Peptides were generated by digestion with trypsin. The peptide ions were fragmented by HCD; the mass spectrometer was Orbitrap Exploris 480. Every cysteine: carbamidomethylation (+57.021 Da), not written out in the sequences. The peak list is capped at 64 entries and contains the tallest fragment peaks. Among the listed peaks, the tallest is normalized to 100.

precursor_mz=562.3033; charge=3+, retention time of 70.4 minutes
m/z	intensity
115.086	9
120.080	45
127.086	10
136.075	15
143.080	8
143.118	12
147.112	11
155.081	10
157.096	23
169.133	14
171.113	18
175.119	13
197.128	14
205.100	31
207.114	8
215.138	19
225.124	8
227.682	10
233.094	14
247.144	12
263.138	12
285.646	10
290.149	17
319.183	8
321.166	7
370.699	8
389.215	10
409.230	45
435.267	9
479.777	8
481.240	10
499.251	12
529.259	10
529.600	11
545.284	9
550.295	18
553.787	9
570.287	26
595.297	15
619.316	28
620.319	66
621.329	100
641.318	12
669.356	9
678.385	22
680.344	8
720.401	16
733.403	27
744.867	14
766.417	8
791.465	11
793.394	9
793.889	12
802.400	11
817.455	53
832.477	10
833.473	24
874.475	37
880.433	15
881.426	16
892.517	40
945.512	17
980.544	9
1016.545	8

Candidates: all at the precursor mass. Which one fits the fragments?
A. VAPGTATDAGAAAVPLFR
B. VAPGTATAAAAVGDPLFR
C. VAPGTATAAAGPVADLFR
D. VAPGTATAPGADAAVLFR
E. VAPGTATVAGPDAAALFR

Answer: C

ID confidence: near certain, 99%
Peak assignments:
m/z 120.080: immonium F
m/z 143.118: a2
m/z 171.113: b2
m/z 175.119: y1
m/z 409.230: y7++
m/z 435.267: y3
m/z 499.251: int(PGTATA)
m/z 550.295: y4
m/z 621.329: y5
m/z 669.356: b8
m/z 720.401: y6
m/z 817.455: y7
m/z 874.475: y8
m/z 945.512: y9
m/z 1016.545: y10